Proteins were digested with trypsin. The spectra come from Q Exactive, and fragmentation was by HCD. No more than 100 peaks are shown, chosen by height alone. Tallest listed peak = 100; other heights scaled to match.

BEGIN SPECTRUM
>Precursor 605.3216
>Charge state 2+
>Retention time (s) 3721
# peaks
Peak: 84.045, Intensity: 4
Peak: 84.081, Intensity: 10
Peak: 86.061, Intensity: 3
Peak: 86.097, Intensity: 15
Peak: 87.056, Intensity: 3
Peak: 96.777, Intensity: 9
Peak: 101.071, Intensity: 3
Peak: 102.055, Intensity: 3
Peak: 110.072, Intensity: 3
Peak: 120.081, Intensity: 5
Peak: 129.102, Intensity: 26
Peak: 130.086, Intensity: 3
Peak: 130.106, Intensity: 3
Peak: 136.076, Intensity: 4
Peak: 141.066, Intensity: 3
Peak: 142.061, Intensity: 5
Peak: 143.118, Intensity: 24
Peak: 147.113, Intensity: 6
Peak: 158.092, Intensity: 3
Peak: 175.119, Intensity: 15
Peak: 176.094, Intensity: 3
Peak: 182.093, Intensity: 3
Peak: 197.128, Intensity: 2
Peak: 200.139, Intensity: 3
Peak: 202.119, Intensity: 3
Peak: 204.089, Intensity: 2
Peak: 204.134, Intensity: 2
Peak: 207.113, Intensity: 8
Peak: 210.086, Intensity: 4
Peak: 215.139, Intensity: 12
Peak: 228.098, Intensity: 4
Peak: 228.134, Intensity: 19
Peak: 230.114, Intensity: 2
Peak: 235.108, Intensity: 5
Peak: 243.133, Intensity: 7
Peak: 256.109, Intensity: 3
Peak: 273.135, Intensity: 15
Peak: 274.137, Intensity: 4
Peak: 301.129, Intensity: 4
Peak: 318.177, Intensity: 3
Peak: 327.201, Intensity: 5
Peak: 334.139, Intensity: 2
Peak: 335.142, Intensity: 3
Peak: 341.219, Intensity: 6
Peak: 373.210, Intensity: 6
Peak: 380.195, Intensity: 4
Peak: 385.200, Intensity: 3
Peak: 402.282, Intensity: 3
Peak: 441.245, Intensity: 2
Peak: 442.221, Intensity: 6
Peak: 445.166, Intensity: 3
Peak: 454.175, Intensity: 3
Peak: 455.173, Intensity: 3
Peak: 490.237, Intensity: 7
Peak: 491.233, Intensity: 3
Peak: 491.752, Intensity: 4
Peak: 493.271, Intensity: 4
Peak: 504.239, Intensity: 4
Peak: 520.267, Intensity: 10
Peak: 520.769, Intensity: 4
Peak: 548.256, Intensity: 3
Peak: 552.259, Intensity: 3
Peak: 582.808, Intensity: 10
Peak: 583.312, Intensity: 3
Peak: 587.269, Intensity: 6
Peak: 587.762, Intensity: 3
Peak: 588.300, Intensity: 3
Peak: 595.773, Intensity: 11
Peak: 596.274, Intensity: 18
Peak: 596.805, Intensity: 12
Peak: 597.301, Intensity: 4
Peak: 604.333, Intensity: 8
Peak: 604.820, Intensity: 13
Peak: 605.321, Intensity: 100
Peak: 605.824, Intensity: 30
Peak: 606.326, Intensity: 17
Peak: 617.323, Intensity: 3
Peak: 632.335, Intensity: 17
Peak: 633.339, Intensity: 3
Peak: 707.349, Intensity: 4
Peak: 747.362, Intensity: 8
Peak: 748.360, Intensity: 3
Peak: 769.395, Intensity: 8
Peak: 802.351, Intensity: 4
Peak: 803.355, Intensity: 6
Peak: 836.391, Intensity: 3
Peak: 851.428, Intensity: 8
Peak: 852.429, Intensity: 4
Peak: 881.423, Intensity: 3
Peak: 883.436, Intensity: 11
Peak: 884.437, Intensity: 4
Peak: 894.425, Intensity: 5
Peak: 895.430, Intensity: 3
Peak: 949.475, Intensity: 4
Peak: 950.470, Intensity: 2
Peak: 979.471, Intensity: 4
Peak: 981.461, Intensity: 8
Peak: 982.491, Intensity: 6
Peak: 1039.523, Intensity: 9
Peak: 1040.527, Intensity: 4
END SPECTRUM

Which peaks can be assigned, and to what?
175.119 is y1+ +R; 632.335 is y6+; 769.395 is y7+ +H; 385.200 is y7++; 883.436 is y8+ +N; 442.221 is y8++; 491.752 is y9++ +V; 1039.523 is y10+ +G; 520.267 is y10++; 228.134 is b2+ +[+57.0215]-IG; 327.201 is b3+ +V; 441.245 is b4+ +N; 158.092 is y1-NH3+; 143.118 is a1+; 200.139 is a2+; 596.805 is parent-NH3++; 605.321 is parent++; 84.045 is imm E-H2O; 86.097 is imm L/I; 87.056 is imm N; 102.055 is imm E; 110.072 is imm H; 520.769 is y10++ iso1; 597.301 is parent-NH3++ iso1; 605.824 is parent++ iso1; 606.326 is parent++ iso2; 633.339 is y6+ iso1; 884.437 is y8+ iso1; 1040.527 is y10+ iso1

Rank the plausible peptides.
[+57.0215]-IGVNHGSLAER, probability 85%

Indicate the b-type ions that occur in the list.
b2, b3 and b4.

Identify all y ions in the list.
y1, y6, y7, y8, y9 and y10.

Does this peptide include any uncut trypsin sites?
No, none.

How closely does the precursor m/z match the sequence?
Calculated m/z 605.3204 implies an error of +2.0 ppm.